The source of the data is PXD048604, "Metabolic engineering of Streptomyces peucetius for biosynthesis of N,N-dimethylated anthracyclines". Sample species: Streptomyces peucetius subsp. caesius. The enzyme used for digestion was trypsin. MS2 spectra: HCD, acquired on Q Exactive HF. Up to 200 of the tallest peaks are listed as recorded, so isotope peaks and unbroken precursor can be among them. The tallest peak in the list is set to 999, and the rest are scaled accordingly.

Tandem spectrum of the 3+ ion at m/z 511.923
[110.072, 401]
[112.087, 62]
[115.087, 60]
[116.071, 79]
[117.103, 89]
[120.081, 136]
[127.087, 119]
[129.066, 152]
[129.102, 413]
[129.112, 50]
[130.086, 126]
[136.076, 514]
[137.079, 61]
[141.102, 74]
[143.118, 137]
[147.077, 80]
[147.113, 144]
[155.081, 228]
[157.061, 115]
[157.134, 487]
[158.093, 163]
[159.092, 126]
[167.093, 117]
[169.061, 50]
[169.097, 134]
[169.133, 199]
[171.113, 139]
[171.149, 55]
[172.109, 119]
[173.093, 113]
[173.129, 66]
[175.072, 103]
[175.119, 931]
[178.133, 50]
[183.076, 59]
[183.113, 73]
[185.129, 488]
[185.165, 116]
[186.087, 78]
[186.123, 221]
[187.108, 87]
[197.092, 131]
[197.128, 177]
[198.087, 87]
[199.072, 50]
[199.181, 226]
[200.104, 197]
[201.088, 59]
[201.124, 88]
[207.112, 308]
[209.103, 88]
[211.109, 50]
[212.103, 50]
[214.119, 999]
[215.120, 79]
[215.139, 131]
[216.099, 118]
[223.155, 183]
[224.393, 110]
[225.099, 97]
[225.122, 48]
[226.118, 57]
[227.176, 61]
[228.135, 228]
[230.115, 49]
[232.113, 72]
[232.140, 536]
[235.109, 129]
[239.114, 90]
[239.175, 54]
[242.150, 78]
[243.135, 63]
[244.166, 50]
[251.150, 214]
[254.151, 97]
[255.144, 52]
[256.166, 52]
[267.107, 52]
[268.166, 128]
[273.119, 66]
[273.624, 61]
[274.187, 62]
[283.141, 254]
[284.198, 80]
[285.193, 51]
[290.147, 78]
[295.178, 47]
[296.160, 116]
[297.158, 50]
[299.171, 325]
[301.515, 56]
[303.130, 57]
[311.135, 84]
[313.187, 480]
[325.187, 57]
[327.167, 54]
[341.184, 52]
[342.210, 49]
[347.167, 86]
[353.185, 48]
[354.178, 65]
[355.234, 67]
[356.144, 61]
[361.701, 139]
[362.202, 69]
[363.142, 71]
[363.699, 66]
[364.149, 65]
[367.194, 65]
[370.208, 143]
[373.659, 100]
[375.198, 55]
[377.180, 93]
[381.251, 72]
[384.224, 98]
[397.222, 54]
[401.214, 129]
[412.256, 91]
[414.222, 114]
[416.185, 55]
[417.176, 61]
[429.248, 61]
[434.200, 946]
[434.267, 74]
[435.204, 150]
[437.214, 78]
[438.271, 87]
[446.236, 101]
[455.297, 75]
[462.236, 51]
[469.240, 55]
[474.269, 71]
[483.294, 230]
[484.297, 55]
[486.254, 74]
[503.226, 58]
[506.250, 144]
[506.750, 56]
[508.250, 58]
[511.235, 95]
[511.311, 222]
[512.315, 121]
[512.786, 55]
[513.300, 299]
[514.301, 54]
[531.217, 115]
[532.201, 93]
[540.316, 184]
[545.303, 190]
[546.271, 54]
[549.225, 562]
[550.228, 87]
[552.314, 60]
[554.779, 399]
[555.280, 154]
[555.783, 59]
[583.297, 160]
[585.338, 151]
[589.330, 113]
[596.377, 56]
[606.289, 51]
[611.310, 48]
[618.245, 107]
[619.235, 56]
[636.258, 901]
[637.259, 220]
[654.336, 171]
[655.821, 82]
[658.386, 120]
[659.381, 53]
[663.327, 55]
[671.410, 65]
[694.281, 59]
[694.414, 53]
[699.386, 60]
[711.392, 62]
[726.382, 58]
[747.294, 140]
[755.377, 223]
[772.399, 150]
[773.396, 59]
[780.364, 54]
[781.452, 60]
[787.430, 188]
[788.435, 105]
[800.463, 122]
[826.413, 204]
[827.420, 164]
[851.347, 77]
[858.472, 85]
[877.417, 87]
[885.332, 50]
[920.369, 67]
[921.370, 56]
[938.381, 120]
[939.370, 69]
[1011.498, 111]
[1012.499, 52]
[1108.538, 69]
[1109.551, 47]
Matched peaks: 175.12 [y1 +R], 290.15 [y2 +D], 377.18 [y3 +S], 434.20 [y4 +G], 549.23 [y5 +N[+0.9840]], 636.26 [y6 +S], 851.35 [y8 +SQ], 938.38 [y9 +S], 185.13 [b2 +LA], 284.20 [b3 +V], 412.26 [b4 +Q], 483.29 [b5 +A], 596.38 [b6 +L], 158.09 [y1-NH3], 273.12 [y2-NH3], 416.19 [y4-H2O], 417.18 [y4-NH3], 531.22 [y5-H2O], 532.20 [y5-NH3], 618.25 [y6-H2O], 619.24 [y6-NH3], 747.29 [y7-NH3], 373.66 [y7-H2O 2+], 920.37 [y9-H2O], 157.13 [a2], 455.30 [a5], 506.25 [p-NH3 3+], 299.17 [AVQ internal], 303.13 [SSQ internal], 313.19 [QAL internal], 370.21 [AVQA internal], 112.09 [immonium R-NH3], 129.11 [immonium R], 435.20 [y4 M+1], 484.30 [b5 M+1], 550.23 [y5 M+1], 637.26 [y6 M+1], 921.37 [y9-H2O M+1]
Putative IDs: {"LAVQALSSQSN[+0.9840]GSDR": "99%"}
Mods: deamidation on N11
Bonds covered: 12 of 14
Species: Streptomyces peucetius
Precursor neutral mass: 1532.747 Da